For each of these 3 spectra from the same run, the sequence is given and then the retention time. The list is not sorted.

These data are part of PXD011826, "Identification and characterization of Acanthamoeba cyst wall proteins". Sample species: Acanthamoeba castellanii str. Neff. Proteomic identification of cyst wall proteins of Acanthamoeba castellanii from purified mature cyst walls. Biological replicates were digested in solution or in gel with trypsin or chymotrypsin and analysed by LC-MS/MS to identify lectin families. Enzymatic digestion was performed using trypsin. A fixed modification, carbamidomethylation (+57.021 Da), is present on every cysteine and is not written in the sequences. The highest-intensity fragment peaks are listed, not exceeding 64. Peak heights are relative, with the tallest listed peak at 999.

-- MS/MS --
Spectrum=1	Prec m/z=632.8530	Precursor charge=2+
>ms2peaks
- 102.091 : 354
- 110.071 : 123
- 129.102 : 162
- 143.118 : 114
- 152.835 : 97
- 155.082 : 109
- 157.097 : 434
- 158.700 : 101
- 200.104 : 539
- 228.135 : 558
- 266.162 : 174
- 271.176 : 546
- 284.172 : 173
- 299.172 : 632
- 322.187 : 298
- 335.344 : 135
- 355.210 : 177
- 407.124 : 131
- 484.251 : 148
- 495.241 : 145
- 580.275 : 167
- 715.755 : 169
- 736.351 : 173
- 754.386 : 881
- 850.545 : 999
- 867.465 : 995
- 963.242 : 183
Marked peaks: y2 +HK (284.172), y3 +A (355.210), y4 +E (484.251), y7 +GNV (754.386), y8 +L (867.465), b2 +VG (157.097), b3 +A (228.135), b4 +A (299.172), y2-H2O (266.162), a2 (129.102), a4 (271.176), int GAA (200.104), H immonium (110.071)
First choice: VGAAVLGNVEAHK, firm
Retention time: 20.6 min

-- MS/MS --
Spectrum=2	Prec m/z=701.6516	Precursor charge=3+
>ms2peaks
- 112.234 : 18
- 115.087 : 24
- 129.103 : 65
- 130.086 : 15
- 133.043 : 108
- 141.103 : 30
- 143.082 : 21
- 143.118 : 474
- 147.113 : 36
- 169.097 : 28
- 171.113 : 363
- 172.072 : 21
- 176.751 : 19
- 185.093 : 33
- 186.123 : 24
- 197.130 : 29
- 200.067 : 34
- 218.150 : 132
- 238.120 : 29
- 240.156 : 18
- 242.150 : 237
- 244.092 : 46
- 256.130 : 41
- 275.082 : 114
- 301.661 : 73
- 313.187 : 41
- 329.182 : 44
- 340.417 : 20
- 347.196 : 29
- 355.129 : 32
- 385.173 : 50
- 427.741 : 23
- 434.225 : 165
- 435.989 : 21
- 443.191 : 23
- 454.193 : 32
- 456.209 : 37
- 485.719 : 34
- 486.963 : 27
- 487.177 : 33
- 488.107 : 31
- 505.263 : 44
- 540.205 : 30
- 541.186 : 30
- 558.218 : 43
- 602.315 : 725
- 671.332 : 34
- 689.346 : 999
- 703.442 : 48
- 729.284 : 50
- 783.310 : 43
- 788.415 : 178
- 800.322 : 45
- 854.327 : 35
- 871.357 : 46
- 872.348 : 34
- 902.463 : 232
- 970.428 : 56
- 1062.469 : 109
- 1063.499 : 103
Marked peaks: y1 +K (147.113), y2 +A (218.150), y3 +E (347.196), y4 +S (434.225), y5 +A (505.263), y6 +P (602.315), y6^2 (301.661), y7 +S (689.346), y8 +V (788.415), y9 +N (902.463), b2 +AV (171.113), b3 +A (242.150), b4 +A (313.187), b10 (970.428), y1-H2O (129.103), y1-NH3 (130.086), y3-H2O (329.182), y7-H2O (671.332), a2 (143.118), int AA-CO (115.087), int PA-CO (141.103), int AA (143.082), int PA (169.097), int GN (172.072), int SP (185.093), int SPA-H2O (238.120), int NE (244.092), int SPA (256.130), int CN (275.082), int PASE (385.173), int PASEA (456.209), int NEDQ (487.177), C(cam) immonium (133.043)
First choice: AVAAGNEDQNACNVSPASEAK, firm
Retention time: 16.9 min

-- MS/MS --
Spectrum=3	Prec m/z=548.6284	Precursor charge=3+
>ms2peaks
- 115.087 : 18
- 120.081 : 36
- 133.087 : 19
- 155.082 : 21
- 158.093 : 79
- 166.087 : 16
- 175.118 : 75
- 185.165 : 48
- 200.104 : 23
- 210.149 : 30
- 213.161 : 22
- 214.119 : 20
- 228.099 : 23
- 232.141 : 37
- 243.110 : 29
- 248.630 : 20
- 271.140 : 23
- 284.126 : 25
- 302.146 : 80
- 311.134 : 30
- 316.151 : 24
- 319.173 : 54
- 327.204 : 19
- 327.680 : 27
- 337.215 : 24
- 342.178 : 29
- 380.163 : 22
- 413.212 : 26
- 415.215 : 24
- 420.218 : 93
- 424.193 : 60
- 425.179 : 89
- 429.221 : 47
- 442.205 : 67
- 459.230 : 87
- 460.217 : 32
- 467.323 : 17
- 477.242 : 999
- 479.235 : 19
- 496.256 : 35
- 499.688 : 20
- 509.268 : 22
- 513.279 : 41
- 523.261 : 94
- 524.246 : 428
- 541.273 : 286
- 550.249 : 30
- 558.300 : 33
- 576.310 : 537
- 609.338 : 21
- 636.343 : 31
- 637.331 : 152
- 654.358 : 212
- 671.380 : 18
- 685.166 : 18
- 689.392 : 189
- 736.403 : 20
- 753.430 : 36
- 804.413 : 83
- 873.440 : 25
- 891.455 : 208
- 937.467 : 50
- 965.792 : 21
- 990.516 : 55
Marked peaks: y1 +R (175.118), y2 +G (232.141), y3 +S (319.173), y4 +T (420.218), y5 +G (477.242), y6 +V (576.310), y7 +L (689.392), y8 +D (804.413), y9 +S (891.455), y10 +V (990.516), b2 +QA (200.104), b4 +QN (442.205), b5 +V (541.273), b6 +L (654.358), b7 +V (753.430), y1-NH3 (158.093), y3-NH3 (302.146), y5-H2O (459.230), y5-NH3 (460.217), y6-H2O (558.300), y7-H2O (671.380), y9-H2O (873.440), b3-NH3 (311.134), b4-H2O (424.193), b4-NH3 (425.179), b5-H2O (523.261), b5-NH3 (524.246), b6-H2O (636.343), b6-NH3 (637.331), b7-NH3 (736.403), b9-H2O (937.467), a5 (513.279), int VL-CO (185.165), int VL (213.161), int NV (214.119), int QN (243.110), int SDL (316.151), int NVL (327.204), int QNV (342.178), int AQNV (413.212)
First choice: QAQNVLVSDLVGTSGR, firm
Retention time: 29.4 min